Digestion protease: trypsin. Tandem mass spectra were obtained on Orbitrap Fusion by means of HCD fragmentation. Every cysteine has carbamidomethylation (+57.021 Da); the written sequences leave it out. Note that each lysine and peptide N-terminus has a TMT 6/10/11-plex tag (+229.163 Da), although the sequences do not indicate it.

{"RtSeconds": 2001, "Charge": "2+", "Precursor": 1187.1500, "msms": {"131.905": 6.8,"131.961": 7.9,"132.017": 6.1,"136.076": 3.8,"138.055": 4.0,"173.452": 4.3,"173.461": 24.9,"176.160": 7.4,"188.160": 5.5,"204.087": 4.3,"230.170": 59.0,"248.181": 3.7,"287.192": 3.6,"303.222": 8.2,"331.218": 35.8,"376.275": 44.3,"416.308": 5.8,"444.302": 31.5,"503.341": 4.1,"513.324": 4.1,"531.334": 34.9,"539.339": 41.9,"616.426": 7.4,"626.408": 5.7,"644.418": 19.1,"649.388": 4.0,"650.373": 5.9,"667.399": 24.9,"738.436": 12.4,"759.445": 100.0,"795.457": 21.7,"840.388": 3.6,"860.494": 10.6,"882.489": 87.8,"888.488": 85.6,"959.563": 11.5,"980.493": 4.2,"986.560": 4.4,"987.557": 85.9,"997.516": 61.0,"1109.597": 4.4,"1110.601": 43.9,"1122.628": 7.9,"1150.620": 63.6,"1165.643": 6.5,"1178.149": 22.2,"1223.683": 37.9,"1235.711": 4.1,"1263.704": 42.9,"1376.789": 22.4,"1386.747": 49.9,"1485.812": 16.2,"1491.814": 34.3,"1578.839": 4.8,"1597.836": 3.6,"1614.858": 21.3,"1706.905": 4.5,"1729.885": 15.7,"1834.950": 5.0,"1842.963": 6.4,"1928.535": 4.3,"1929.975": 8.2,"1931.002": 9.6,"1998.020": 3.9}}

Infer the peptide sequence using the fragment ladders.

The precursor is at m/z 1187.1500, its charge is 2+, and its neutral mass is 2372.285 Da.

Reading from the C-terminal end, the y series starts at water plus a proton (19.018):
y1 376.275: +357.257 = K(+229.16)
y2 539.339: +163.064 = Y
y3 667.399: +128.060 = Q
y4 738.436: +71.037 = A
y5 795.457: +57.021 = G
y6 882.489: +87.032 = S
y7 997.516: +115.027 = D
y8 1110.601: +113.085 = L/I
y9 1223.683: +113.082 = L/I
y10 1386.747: +163.064 = Y
y11 1485.812: +99.065 = V
y12 1614.858: +129.046 = E
y13 1729.885: +115.027 = D
y14 1842.963: +113.078 = L/I
Difference between MH+ and the last y ion: 530.33 = an unread stretch

Stepping through the b ions from the N-terminus, beginning from a proton (1.007):
b1 331.218: +330.211 = T with the terminal +229.16
b2 444.302: +113.084 = L/I
b3 531.334: +87.032 = S
b4 644.418: +113.084 = L/I
b5 759.445: +115.027 = D
b6 888.488: +129.043 = E
b7 987.557: +99.069 = V
b8 1150.620: +163.063 = Y
b9 1263.704: +113.084 = L/I
b10 1376.789: +113.085 = L/I
b11 1491.814: +115.025 = D
b12 1578.839: +87.025 = S
b 1706.905: +128.066 = a gap that fits Q, or A + G (order open)
b 1834.950: +128.045 = Q
b 1998.020: +163.070 = Y
Final b -> MH+ less water: 357.26 = K(+229.16)

Calculated mass 2372.288 Da; matched peptide TLSLDEVYLIDSGAQYK. These steps cannot tell L from I.

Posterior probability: 99%
Peak labels: y1 +K at 376.275 | y2 +Y at 539.339 | y3 +Q at 667.399 | y4 +A at 738.436 | y5 +G at 795.457 | y6 +S at 882.489 | y7 +D at 997.516 | y8 +I at 1110.601 | y9 +L at 1223.683 | y10 +Y at 1386.747 | y11 +V at 1485.812 | y12 +E at 1614.858 | y13 +D at 1729.885 | y14 +L at 1842.963 | b1 +T at 331.218 | b2 +L at 444.302 | b3 +S at 531.334 | b4 +L at 644.418 | b5 +D at 759.445 | b6 +E at 888.488 | b7 +V at 987.557 | b8 +Y at 1150.620 | b9 +L at 1263.704 | b10 +I at 1376.789 | b11 +D at 1491.814 | b12 +S at 1578.839 | b14 +GA at 1706.905 | b15 +Q at 1834.950 | b16 +Y at 1998.020 | y3-H2O at 649.388 | y3-NH3 at 650.373 | y7-NH3 at 980.493 | y12-NH3 at 1597.836 | b3-H2O at 513.324 | b4-H2O at 626.408 | a1 at 303.222 | a2 at 416.308 | a3 at 503.341 | a4 at 616.426 | a6 at 860.494 | a7 at 959.563 | a8 at 1122.628 | a9 at 1235.711 | precursor-H2O(2+) at 1178.149 | imm. Y at 136.076 | whole tag at 230.170